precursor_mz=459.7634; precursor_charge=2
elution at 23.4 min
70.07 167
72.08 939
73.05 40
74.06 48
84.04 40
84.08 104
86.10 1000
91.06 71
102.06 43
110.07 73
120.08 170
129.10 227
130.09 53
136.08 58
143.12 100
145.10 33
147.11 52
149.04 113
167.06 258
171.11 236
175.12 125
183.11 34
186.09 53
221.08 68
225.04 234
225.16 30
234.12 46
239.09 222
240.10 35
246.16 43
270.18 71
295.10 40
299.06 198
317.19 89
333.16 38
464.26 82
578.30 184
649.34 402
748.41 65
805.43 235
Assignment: LGVANFAAR (near certain, 99%)
Monoisotopic mass: 917.5083 Da | Bond coverage: 8 of 8 | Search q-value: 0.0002 | Neutral mass: 917.512 Da
Peak identities:
* 72.08 = imm V
* 86.10 = imm L/I
* 120.08 = imm F
* 143.12 = a2
* 171.11 = b2
* 175.12 = y1
* 186.09 = AN internal
* 246.16 = y2
* 270.18 = b3
* 317.19 = y3
* 333.16 = ANF internal
* 464.26 = y4
* 578.30 = y5
* 649.34 = y6
* 748.41 = y7
* 805.43 = y8

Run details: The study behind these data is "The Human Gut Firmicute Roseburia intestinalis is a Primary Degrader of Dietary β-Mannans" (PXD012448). Species: Roseburia intestinalis L1-82. The sample: strain: L1-82; genome: PRJNA30005; medium: YCFA with 0.5% acetylated galactoglucomannan; time: mid-exponential phase. The digestion used trypsin. Mass spectrometer Q Exactive, fragmentation HCD.